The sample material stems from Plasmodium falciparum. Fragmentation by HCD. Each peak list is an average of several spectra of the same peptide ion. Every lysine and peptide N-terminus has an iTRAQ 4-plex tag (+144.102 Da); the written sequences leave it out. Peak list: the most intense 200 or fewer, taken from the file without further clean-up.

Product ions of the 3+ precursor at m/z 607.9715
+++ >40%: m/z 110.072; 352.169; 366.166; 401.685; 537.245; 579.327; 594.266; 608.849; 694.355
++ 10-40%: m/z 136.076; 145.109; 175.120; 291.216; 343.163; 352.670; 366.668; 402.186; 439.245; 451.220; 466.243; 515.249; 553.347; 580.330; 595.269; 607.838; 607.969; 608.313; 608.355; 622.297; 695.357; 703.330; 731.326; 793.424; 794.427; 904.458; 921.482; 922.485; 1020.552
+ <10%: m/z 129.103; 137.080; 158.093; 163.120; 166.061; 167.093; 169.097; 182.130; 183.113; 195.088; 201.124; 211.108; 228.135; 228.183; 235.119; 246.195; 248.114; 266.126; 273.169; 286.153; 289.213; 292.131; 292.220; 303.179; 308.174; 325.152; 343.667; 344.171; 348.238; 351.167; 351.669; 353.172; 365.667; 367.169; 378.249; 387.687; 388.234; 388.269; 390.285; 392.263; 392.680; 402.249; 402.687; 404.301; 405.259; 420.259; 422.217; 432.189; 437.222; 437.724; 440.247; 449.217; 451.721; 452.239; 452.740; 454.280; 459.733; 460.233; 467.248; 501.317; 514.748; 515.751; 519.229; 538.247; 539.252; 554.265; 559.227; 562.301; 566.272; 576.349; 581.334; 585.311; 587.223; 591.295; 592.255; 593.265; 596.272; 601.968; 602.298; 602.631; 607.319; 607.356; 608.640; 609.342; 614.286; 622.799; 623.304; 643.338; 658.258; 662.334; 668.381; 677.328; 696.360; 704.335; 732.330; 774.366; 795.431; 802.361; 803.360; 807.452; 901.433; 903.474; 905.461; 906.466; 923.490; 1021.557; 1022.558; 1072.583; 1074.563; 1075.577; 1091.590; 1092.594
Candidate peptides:
#1 YNDGHAVQVDIYQR	99%
Mods: only the fixed ones
Chemical formula: C77[13C]3H120N23[15N]O25
Matched intensity: 72%
Ion assignments: 110.072 = immonium H | 136.076 = immonium Y | 137.080 = immonium Y 13C | 145.109 = tag ion | 158.093 = y1-NH3 | 167.093 = int(GH-CO) | 175.120 = y1 | 195.088 = int(GH) | 228.135 = int(VQ) | 266.126 = int(GHA) | 286.153 = y2-NH3 | 292.131 = int(YQ) | 303.179 = y2 | 308.174 = b1 | 343.163 = int(QVD) | 344.171 = int(QVD) 13C | 366.166 = b5(2+) | 366.668 = b5(2+) 13C | 367.169 = b5(2+) 13C2 | 392.680 = b6-H2O(2+) | 401.685 = b6(2+) | 402.186 = b6(2+) 13C | 402.687 = b6(2+) 13C2 | 422.217 = b2 | 449.217 = y3-NH3 | 451.220 = b7(2+) | 451.721 = b7(2+) 13C | 452.239 = y7-H2O(2+) | 452.740 = y7-H2O(2+) 13C | 466.243 = y3 | 467.248 = y3 13C | 515.249 = b8(2+) | 515.751 = b8(2+) 13C | 519.229 = b3-H2O | 537.245 = b3 | 538.247 = b3 13C | 539.252 = b3 13C2 | 562.301 = y4-NH3 | 566.272 = a4 | 579.327 = y4 | 580.330 = y4 13C | 581.334 = y4 13C2 | 594.266 = b4 | 595.269 = b4 13C | 596.272 = b4 13C2 | 601.968 = precursor-H2O(3+) | 602.298 = precursor-NH3(3+) | 602.631 = precursor-NH3(3+) 13C | 607.969 = precursor(3+) | 608.313 = precursor(3+) 13C | 608.640 = precursor(3+) 13C2 | 622.297 = b10(2+) | 622.799 = b10(2+) 13C | 623.304 = b10(2+) 13C2 | 643.338 = y11(2+) | 677.328 = y5-NH3 | 694.355 = y5 | 695.357 = y5 13C | 696.360 = y5 13C2 | 703.330 = a5 | 704.335 = a5 13C | 731.326 = b5 | 732.330 = b5 13C | 774.366 = a6 | 793.424 = y6 | 794.427 = y6 13C | 795.431 = y6 13C2 | 802.361 = b6 | 803.360 = b6 13C | 901.433 = b7 | 903.474 = y7-H2O | 904.458 = y7-NH3 | 905.461 = y7-NH3 13C | 906.466 = y7-NH3 13C2 | 921.482 = y7 | 922.485 = y7 13C | 923.490 = y7 13C2 | 1020.552 = y8 | 1021.557 = y8 13C | 1022.558 = y8 13C2 | 1074.563 = y9-NH3 | 1075.577 = y9-NH3 13C | 1091.590 = y9 | 1092.594 = y9 13C